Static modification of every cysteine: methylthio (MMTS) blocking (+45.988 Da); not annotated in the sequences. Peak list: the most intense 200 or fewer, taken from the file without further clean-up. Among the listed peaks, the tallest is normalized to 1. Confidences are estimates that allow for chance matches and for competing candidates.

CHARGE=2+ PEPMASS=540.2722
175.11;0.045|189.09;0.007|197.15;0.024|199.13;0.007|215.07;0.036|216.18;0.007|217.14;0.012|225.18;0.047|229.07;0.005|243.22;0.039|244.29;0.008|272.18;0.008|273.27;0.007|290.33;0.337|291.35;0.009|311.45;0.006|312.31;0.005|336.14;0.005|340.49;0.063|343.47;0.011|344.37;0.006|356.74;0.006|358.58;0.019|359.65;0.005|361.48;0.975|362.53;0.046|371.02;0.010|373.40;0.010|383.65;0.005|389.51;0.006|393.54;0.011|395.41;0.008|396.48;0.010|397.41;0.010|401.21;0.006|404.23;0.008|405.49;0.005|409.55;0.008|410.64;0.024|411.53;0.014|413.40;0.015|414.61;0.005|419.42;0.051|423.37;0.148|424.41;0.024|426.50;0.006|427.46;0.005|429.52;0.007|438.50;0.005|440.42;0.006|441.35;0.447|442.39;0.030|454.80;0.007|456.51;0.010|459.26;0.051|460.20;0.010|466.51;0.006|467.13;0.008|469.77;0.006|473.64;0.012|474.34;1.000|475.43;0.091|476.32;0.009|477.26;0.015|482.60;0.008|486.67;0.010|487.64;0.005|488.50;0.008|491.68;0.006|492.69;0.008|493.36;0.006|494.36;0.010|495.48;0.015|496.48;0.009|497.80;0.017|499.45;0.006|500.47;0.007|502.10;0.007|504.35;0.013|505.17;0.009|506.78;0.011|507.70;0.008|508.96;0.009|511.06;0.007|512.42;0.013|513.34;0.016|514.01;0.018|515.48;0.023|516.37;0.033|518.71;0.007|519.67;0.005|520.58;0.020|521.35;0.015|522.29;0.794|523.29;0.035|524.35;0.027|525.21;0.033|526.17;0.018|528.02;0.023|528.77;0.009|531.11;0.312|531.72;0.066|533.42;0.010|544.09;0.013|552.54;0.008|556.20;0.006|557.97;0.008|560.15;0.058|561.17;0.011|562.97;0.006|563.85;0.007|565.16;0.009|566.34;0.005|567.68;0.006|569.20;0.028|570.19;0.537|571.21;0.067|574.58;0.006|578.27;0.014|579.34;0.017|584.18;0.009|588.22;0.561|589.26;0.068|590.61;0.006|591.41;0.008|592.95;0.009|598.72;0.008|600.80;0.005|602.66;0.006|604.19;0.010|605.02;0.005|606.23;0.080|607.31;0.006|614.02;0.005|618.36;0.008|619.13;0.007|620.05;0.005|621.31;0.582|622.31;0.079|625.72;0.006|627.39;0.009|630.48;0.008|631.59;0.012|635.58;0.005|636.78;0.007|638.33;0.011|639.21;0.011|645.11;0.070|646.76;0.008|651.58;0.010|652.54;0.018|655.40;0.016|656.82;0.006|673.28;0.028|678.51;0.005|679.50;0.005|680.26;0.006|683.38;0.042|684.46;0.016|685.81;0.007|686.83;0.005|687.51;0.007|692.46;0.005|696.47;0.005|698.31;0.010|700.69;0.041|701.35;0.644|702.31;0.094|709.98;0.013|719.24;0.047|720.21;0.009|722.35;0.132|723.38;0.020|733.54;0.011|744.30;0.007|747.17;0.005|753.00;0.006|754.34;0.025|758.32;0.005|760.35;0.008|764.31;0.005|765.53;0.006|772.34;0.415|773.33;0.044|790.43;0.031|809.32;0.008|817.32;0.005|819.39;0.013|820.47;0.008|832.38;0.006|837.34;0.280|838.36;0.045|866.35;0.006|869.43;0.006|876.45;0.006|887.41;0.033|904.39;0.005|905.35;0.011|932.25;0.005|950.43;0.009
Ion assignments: 175.11: y1 | 290.33: y2 | 474.34: y4 | 621.31: y5 | 722.35: y6 | 837.34: y7 | 243.22: b2 | 459.26: b4 | 606.23: b5 | 719.24: b6 | 790.43: b7 | 225.18: b2-H2O | 588.22: b5-H2O | 701.35: b6-H2O | 772.34: b7-H2O | 887.41: b8-H2O | 215.07: a2 | 361.48: y3 or y6++ | 531.11: parent-H2O++ | 460.20: b4 13C | 475.43: y4 13C | 589.26: b5-H2O 13C | 607.31: b5 13C | 622.31: y5 13C | 702.31: b6-H2O 13C | 720.21: b6 13C | 723.38: y6 13C | 773.33: b7-H2O 13C | 838.36: y7 13C
Possible identities:
#1 ELDTFLADR	very strong
Modified residues: none | Calculated mass: 1078.5295 Da | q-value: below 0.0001

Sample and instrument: The sample was obtained from Bemisia tabaci. Peptides were generated by digestion with trypsin. Measured on LTQ Orbitrap Velos. The fragment scans are low resolution (about ±0.5 m/z).